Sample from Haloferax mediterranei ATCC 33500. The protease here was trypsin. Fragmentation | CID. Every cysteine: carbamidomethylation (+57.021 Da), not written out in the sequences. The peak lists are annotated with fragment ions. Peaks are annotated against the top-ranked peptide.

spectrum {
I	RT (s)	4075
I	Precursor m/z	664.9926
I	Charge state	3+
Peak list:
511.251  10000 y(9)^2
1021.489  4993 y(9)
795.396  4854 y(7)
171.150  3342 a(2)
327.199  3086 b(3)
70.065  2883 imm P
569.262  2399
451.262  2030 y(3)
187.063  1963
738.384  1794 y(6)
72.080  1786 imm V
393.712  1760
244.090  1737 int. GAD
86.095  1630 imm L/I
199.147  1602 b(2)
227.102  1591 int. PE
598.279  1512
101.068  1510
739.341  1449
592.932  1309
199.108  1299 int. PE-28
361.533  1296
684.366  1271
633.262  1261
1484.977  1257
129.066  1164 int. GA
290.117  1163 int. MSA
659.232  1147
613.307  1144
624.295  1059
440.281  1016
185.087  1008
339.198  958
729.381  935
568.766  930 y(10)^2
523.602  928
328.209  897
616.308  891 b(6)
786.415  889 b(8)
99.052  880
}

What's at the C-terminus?
Arginine, written R.

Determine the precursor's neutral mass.
Using (m/z − 1.00728) × 3, the mass is 1991.956 Da.

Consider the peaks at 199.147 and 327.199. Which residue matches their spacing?
With a residue mass of 128.059, glutamine (Q) matches the gap of 128.052.

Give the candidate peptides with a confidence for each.
VVQMSALGADPEGDTAYIR
Probability: 0.99

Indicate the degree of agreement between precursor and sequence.
-3.1 ppm, based on a calculated m/z of 664.9947.

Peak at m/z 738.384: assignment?
For m/z 738.384, the assignment is y(6): the last 6 residues (DTAYIR), charge 1+.

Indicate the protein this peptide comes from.
Complex I NDUFA9 subunit family protein (HFX_2262, I3R6U0), residues 108 to 126.

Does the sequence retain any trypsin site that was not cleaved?
No, none.